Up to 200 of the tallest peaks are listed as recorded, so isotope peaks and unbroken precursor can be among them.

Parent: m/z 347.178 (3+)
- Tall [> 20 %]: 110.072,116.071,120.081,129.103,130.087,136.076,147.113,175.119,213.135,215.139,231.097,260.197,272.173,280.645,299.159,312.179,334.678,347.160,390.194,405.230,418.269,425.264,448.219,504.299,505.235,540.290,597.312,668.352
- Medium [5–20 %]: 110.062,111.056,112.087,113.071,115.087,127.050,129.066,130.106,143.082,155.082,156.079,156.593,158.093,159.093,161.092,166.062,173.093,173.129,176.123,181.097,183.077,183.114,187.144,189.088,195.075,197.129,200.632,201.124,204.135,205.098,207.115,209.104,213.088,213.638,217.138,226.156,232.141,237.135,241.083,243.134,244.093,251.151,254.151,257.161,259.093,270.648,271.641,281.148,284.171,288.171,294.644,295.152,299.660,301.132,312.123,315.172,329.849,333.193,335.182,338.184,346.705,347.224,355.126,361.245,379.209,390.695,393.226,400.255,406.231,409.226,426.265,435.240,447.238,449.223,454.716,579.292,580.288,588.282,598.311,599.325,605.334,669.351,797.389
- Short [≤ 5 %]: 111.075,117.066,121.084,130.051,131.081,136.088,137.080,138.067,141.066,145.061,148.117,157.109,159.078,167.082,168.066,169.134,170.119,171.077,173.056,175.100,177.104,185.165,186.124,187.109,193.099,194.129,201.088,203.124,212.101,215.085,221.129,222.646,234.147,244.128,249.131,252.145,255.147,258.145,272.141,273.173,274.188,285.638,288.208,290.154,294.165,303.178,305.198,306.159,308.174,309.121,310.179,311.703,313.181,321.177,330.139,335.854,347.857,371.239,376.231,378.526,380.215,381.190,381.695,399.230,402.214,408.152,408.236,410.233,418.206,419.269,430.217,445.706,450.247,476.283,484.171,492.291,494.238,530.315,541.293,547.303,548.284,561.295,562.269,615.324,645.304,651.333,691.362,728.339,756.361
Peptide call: LEEAGDLHR
Confidence in the match: almost certain
Formula: C43H70N14O16 | Calculated monoisotopic mass: 1038.5094 Da | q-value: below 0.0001 | Precursor neutral mass: 1038.512 Da
Annotation: 175.119 y1, 312.179 y2, 156.593 y2++, 425.264 y3, 213.135 y3++, 540.290 y4, 270.648 y4++, 597.312 y5, 299.159 y5++, 668.352 y6, 334.678 y6++, 797.389 y7, 243.134 b2, 157.109 y1-H2O, 158.093 y1-NH3, 294.165 y2-H2O, 295.152 y2-NH3, 408.236 y3-NH3, 580.288 y5-NH3, 290.154 y5-H2O++, 390.194 y7-H2O++, 454.716 y8-H2O++, 215.139 a2, 244.093 internal AGD, 110.072 immonium H, 112.087 immonium R-NH3, 111.075 immonium H 13C, 176.123 y1 13C, 213.638 y3++ 13C, 299.660 y5++ 13C, 313.181 y2 13C, 335.182 y6++ 13C, 390.695 y7-H2O++ 13C, 426.265 y3 13C, 541.293 y4 13C, 598.311 y5 13C, 669.351 y6 13C

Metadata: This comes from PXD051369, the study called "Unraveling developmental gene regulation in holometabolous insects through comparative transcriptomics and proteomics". This one is from Bombyx mori. Conditions of this sample: material: whole animal; time: pupa, day 3 post-pupation; stage: pupa. The protein sample was treated with trypsin for digestion. MS2 spectra: HCD, acquired on Orbitrap Exploris 480.